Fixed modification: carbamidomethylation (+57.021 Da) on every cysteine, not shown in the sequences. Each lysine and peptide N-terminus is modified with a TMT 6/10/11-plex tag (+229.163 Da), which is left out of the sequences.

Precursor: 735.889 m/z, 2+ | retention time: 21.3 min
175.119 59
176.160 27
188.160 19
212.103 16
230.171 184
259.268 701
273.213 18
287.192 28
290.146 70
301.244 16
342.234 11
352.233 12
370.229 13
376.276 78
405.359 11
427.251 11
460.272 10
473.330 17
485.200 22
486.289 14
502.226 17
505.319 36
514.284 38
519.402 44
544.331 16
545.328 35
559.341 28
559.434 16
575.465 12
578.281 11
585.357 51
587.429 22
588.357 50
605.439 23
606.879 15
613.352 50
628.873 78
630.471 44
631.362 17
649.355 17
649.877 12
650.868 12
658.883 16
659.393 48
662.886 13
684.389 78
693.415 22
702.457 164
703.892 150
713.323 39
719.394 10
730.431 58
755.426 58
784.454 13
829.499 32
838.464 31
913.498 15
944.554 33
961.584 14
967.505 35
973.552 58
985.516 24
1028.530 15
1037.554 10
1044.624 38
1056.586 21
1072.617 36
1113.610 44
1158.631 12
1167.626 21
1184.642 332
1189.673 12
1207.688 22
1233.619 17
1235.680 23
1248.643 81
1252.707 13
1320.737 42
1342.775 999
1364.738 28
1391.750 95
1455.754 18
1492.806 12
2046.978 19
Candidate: GM[Oxidation]GSVAAM[Oxidation]EK
P(correct): 0.90
Next best: nothing close
Modified residues: oxidation on M2 and oxidation on M8 | Formula: C55[13C]8H109N13[15N]2O20S2 | Calculated mass: 1469.7624 Da | Intensity explained: 21% | Cleavages seen: 5 of 9 | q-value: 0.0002 | Protein: Inosine-5'-monophosphate dehydrogenase (guaB, P21879) | Location: 390-399 | Species: Bacillus subtilis | Order not fixed by the main ion series: G3-S4, V5-M8
Assignments:
mz,ion
230.17,cleaved tag
703.89,parent-CH4SO^2+
376.28,y1
684.39,b6-CH4SO
973.55,y8-CH4SO
755.43,b7-CH4SO
730.43,y5-CH4SO
588.36,y3-CH4SO
613.35,b5-CH4SO
659.39,y4-CH4SO
514.28,b4-CH4SO
505.32,y2
829.50,y6-CH4SO
287.19,b1
370.23,b2-CH4SO
427.25,b3-CH4SO
578.28,b4
1037.55,y8

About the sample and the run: The sample was sourced from Bacillus subtilis PY79. Sample details: strain: PY79; material: mature spores; extract: high pH reversed-phase peptide fraction; fraction: 2. Proteins were cut into peptides with trypsin. Run on Orbitrap Fusion.